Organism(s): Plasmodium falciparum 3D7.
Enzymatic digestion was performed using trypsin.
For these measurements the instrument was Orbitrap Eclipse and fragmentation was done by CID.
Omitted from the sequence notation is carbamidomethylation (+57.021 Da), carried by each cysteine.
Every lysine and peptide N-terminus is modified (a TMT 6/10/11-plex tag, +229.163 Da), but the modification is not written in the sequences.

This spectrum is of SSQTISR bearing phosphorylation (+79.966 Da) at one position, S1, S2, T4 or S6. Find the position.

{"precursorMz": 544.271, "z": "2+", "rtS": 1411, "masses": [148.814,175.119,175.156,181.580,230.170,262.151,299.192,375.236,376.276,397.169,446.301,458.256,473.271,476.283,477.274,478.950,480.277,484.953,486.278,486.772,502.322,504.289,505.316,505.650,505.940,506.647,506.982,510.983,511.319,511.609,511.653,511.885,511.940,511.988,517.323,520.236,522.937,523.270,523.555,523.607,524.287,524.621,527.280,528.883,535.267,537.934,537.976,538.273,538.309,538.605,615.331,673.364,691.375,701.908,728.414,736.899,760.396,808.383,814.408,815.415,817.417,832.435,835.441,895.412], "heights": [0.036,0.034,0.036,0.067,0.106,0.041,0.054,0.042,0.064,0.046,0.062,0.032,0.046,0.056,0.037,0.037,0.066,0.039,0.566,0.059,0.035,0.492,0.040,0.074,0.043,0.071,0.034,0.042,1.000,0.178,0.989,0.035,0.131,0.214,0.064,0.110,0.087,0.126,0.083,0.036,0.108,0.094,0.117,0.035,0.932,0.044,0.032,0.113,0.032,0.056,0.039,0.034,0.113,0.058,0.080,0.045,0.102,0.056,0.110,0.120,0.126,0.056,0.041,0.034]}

The fragment evidence, b1 at 397.169 and y6 at 691.375, agrees with S1 but not with S2. The fragment evidence, b1 at 397.169, y4 at 476.283 and y6 at 691.375, agrees with S1 but not with T4. b1 at 397.169, y4 at 476.283 and y6 at 691.375 will fit S1 but will not fit S6. S1 is the site: S[Phospho]SQTISR.

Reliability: 0.99
Ion assignments:
| m/z | ion |
|---|---|
| 175.119 | y1 |
| 262.151 | y2 |
| 375.236 | y3 |
| 476.283 | y4 |
| 691.375 | y6 |
| 397.169 | b1 |
| 673.364 | y6-H2O |
| 615.331 | b4-H3PO4 |
| 728.414 | b5-H3PO4 |
| 808.383 | b5-H2O |
| 895.412 | b6-H2O |
| 535.267 | parent-H2O++ |
| 230.170 | tag ion |